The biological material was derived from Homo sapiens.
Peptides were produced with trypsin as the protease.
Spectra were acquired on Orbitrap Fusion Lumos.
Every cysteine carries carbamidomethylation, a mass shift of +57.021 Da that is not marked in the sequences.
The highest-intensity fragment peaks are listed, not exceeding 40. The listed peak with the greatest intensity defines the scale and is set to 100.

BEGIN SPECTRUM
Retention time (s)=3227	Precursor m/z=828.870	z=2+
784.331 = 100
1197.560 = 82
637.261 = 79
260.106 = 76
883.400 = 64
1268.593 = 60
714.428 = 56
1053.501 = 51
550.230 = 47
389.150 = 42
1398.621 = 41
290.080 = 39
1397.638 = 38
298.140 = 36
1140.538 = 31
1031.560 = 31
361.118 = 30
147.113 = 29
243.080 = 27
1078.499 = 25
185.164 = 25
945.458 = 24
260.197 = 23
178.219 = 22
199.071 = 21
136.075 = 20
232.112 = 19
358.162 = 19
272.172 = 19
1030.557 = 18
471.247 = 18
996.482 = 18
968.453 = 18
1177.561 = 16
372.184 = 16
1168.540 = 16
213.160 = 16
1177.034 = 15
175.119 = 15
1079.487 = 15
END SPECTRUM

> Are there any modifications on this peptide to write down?
No, none.

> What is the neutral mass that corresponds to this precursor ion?
1655.725 Da, which is the difference m/z − 1.00728 multiplied by 2.

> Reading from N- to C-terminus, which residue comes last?
Lysine, written K.

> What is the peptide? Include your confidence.
- VCEAGSGLVFSCQDK: confident, 99%

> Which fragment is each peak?
y_6+ = 784.331, y_11+ = 1197.560, y_5+ = 637.261, b_2+ = 260.106, y_7+ = 883.400, y_12+ = 1268.593, y_9+ = 1053.501, y_4+ = 550.230, b_3+ = 389.150, internal-CE = 290.080, y_13+ = 1397.638, y_10+ = 1140.538, internal-CEA = 361.118, y_1+ = 147.113, internal-LV-CO = 185.164, a_2+ = 232.112, y_8+ = 996.482, y_3-H2O+ = 372.184, internal-LV = 213.160

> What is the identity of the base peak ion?
m/z 784.331 represents y_6+, namely the last 6 residues (FSCQDK), charge 1+.

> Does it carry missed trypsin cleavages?
No site was missed.

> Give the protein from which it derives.
Tumor necrosis factor receptor superfamily member 16 (NGFR, P08138), residues 127 to 141.

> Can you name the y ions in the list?
y1, y4, y5, y6, y7, y8, y9, y10, y11, y12 and y13.